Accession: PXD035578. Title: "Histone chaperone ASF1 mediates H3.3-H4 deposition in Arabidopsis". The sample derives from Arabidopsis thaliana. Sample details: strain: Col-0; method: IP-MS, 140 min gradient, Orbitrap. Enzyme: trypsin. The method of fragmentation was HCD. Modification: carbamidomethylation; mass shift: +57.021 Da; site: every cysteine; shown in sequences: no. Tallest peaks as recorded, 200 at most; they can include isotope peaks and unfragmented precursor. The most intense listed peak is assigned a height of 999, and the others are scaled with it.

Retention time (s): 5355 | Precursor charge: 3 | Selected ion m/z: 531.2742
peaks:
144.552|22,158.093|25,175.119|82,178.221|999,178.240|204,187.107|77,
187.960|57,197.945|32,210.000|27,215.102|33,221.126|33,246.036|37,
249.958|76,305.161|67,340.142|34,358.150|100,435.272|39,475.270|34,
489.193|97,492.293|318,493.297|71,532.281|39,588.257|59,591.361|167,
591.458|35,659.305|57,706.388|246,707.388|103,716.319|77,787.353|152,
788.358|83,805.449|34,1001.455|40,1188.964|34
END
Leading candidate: GYHMVAGAVDVGLFR
P(correct): 0.99
Modified residues: none
Molecular formula: C72H110N20O19S
Theoretical neutral mass: 1590.7977 Da
Share of listed intensity explained: 56%
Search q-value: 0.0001
Neutral mass: 1590.801 Da
Residues whose order the peaks leave open: G1-H3, L13-F14
Fragment matches:
158.09: y_1-NH3
175.12: y_1
187.11: int. VD-CO
215.10: int. VD
305.16: y_2-NH3
340.14: b_3-H2O
358.15: b_3
435.27: y_3
475.27: y_4-NH3
489.19: b_4
492.29: y_4
493.30: y_4 isotope
588.26: b_5
591.36: y_5
659.31: b_6
706.39: y_6
707.39: y_6 isotope
716.32: b_7
787.35: b_8
788.36: b_8 isotope
805.45: y_7
1001.46: b_10